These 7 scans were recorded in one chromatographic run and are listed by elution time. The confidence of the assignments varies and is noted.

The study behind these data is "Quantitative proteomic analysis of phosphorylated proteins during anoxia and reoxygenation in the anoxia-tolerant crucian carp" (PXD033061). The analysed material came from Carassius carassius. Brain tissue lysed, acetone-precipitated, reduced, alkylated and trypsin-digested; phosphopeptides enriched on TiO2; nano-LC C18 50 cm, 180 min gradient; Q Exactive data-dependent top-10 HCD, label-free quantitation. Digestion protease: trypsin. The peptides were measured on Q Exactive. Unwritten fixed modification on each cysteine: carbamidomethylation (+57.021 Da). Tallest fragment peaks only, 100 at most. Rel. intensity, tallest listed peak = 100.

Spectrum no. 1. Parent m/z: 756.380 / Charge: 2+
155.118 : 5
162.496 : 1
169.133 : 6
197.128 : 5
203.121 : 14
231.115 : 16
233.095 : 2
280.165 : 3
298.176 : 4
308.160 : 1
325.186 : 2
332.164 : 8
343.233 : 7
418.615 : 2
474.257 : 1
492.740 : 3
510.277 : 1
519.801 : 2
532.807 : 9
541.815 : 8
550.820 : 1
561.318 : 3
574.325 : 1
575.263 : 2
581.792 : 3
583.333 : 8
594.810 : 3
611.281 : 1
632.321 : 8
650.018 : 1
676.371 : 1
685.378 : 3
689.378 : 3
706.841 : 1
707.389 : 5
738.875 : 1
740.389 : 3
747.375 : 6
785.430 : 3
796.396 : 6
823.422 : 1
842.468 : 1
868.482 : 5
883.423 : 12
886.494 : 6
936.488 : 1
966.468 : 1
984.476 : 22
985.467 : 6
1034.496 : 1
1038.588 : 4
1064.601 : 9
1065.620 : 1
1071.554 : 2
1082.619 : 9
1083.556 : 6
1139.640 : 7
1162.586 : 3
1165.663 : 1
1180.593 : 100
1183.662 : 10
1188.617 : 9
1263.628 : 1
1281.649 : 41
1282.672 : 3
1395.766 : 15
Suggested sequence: VMTPVTSGKTS[Phospho]PVK (confidence 0.80); or VMTPVTSGKT[Phospho]SPVK (confidence 0.15)
Fragment assignments (first sequence):
m/z 169.133: internal-PV-CO
m/z 197.128: internal-PV
m/z 203.121: a2
m/z 231.115: b2
m/z 233.095: internal-MT
m/z 280.165: internal-TPV-H2O
m/z 298.176: internal-TPV
m/z 332.164: b3
m/z 343.233: y3
m/z 492.740: y9++
m/z 510.277: b5-H2O
m/z 541.815: y11-H3PO4++
m/z 581.792: y11-H2O++
m/z 611.281: y5
m/z 632.321: y12-H2O++
m/z 706.841: y13++
m/z 707.389: p-H3PO4++
m/z 747.375: p-H2O++
m/z 796.396: y7
m/z 883.423: y8
m/z 886.494: y9-H3PO4
m/z 966.468: y9-H2O
m/z 984.476: y9
m/z 1071.554: b11-H3PO4
m/z 1082.619: y11-H3PO4
m/z 1162.586: y11-H2O
m/z 1180.593: y11
m/z 1183.662: y12-H3PO4
m/z 1263.628: y12-H2O
m/z 1281.649: y12

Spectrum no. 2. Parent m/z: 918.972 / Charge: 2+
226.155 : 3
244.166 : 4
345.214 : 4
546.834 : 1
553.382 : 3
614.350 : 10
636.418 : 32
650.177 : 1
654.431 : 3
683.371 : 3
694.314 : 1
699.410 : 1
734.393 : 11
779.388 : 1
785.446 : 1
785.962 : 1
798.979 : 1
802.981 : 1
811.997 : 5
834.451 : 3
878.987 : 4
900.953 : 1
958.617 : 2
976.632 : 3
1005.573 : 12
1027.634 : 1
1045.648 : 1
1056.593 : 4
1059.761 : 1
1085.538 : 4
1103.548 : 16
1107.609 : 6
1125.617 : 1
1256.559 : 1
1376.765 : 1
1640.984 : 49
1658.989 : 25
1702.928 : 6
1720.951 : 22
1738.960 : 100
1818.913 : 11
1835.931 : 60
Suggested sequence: VAIIRT[Phospho]PPKS[Phospho]PATTPK (confidence 0.55); or VAIIRT[Phospho]PPKSPAT[Phospho]TPK (confidence 0.25); or VAIIRT[Phospho]PPKSPATT[Phospho]PK (confidence 0.05)
Fragment assignments (first sequence):
m/z 226.155: y2-H2O
m/z 244.166: y2
m/z 345.214: y3
m/z 553.382: b5
m/z 614.350: y6
m/z 636.418: b6-H3PO4
m/z 683.371: y7-H3PO4
m/z 734.393: b6
m/z 958.617: b9-H3PO4
m/z 1005.573: y10-H3PO4
m/z 1056.593: b9
m/z 1085.538: y10-H2O
m/z 1103.548: y10
m/z 1125.617: b10-H3PO4

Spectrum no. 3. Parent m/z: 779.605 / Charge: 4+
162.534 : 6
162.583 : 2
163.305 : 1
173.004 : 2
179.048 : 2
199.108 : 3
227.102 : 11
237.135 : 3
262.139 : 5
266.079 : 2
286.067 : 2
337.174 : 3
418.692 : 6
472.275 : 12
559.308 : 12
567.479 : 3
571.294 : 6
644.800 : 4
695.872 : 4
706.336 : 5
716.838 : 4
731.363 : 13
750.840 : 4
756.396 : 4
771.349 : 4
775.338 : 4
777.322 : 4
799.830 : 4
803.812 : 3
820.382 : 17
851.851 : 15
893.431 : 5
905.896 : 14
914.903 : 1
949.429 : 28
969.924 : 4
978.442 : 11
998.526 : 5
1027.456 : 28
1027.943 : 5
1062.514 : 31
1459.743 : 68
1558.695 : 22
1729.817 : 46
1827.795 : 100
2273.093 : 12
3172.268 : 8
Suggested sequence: KTPEGSAS[Phospho]PVQGQHGATNPELENM[Oxidation]SPLDK (confidence 0.50); or KT[Phospho]PEGSASPVQGQHGATNPELENM[Oxidation]SPLDK (confidence 0.15); or KTPEGSASPVQGQHGAT[Phospho]NPELENM[Oxidation]SPLDK (confidence 0.15); or KTPEGS[Phospho]ASPVQGQHGATNPELENM[Oxidation]SPLDK (confidence 0.10)
Fragment assignments (first sequence):
m/z 199.108: internal-TP
m/z 227.102: internal-PE
m/z 262.139: y2
m/z 472.275: y4
m/z 559.308: y5
m/z 644.800: y11++
m/z 706.336: y6
m/z 771.349: b15++
m/z 775.338: p-NH3++++
m/z 820.382: y7
m/z 905.896: b18-NH3++
m/z 949.429: y8
m/z 1027.456: b20++
m/z 1062.514: y9
m/z 1729.817: b18-H3PO4
m/z 1827.795: b18

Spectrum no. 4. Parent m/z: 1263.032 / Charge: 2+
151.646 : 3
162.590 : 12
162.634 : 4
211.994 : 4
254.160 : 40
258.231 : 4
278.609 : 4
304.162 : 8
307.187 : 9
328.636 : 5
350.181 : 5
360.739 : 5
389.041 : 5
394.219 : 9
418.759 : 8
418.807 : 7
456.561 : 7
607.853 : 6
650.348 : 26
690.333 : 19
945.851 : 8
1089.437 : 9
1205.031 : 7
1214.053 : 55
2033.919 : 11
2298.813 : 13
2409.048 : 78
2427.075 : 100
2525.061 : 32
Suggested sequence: RPAS[Phospho]PDESGAAQWESADLGTDER (confidence 0.50)
Fragment assignments:
m/z 254.160: b2
m/z 304.162: y2
m/z 307.187: b3-H2O
m/z 394.219: b4-H3PO4
m/z 690.333: y6
m/z 1214.053: p-H3PO4++
m/z 2525.061: p

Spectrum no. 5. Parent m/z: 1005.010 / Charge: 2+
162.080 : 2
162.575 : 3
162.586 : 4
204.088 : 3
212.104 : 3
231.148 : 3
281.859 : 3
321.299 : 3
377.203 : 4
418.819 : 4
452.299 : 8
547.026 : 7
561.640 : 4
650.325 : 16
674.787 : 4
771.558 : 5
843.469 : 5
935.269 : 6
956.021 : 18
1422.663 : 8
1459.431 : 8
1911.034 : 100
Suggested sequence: RIS[Phospho]LPQLYDQQPITEK (confidence 0.80); or RISLPQLY[Phospho]DQQPITEK (confidence 0.05)
Fragment assignments (first sequence):
m/z 377.203: y3
m/z 452.299: b4-H3PO4
m/z 843.469: y7
m/z 956.021: p-H3PO4++
m/z 1422.663: b11

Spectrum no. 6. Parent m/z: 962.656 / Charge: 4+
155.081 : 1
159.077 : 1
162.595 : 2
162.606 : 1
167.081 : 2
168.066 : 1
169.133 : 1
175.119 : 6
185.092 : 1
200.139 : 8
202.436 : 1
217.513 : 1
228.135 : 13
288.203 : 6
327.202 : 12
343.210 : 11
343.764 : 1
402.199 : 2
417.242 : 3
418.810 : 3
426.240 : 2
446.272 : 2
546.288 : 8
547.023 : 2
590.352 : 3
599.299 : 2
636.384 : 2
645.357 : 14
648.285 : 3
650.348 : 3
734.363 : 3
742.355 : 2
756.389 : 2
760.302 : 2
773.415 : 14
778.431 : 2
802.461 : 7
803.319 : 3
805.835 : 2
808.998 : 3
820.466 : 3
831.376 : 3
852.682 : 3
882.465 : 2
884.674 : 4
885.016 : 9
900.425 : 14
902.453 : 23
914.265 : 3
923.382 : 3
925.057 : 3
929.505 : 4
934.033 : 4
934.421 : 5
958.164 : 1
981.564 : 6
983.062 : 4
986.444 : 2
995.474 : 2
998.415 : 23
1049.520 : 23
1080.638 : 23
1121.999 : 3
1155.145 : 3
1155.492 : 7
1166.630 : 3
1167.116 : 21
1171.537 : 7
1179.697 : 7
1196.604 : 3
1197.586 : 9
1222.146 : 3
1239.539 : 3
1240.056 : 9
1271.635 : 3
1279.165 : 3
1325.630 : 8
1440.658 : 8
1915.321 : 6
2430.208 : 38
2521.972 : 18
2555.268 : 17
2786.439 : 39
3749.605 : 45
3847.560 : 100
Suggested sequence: SAKDS[Phospho]DDDEEVVHVDRDHFMDEFFEQVEEIR (confidence 0.98)
Matched intensity: 22%
Order not shown by the fragments: S1-A2, K3-D4, S5-D8, E9-V12, H13-M20
Fragment assignments:
m/z 159.077: b2
m/z 175.119: y1
m/z 288.203: y2
m/z 402.199: b4
m/z 417.242: y3
m/z 546.288: y4
m/z 645.357: y5
m/z 756.389: y6-NH3
m/z 773.415: y6
m/z 803.319: b20+++
m/z 884.674: b22+++
m/z 885.016: b22+++ M+1
m/z 902.453: y7
m/z 914.265: b8
m/z 958.164: p-H2O++++
m/z 1049.520: y8
m/z 1155.492: b20-H3PO4++
m/z 1196.604: y9
m/z 1239.539: y19++
m/z 1325.630: y10
m/z 1440.658: y11

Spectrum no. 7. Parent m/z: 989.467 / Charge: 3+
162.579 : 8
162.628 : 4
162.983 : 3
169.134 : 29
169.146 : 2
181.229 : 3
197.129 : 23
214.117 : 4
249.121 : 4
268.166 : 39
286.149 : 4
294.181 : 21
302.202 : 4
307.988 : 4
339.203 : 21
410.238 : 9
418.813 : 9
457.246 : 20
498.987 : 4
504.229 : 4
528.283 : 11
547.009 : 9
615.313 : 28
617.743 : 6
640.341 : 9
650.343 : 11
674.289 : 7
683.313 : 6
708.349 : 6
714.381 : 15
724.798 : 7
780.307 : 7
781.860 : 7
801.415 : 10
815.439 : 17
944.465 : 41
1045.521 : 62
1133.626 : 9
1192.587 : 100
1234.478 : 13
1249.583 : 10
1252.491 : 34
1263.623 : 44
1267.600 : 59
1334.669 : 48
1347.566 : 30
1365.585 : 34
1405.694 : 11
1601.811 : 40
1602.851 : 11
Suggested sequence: GPS[Phospho]PLTM[Oxidation]GAQDTLPVAAAFTETVSAYFK (confidence 0.85); or GPSPLT[Phospho]M[Oxidation]GAQDTLPVAAAFTETVSAYFK (confidence 0.10)
Matched intensity: 84%
Order not shown by the fragments: G1-M7, G8-T12, P14-V15, F27-K28
Fragment assignments (first sequence):
m/z 169.134: internal-PV-CO
m/z 197.129: internal-PV
m/z 214.117: internal-AAA
m/z 249.121: internal-FT
m/z 268.166: internal-PVA
m/z 294.181: y2
m/z 339.203: internal-PVAA
m/z 410.238: internal-PVAAA
m/z 457.246: y3
m/z 528.283: y4
m/z 615.313: y5
m/z 714.381: y6
m/z 780.307: b7
m/z 801.415: y15++
m/z 815.439: y7
m/z 944.465: y8
m/z 1045.521: y9
m/z 1192.587: y10
m/z 1234.478: b12-H2O
m/z 1252.491: b12
m/z 1263.623: y11
m/z 1267.600: b13-H3PO4
m/z 1334.669: y12
m/z 1347.566: b13-H2O
m/z 1365.585: b13
m/z 1405.694: y13
m/z 1601.811: y15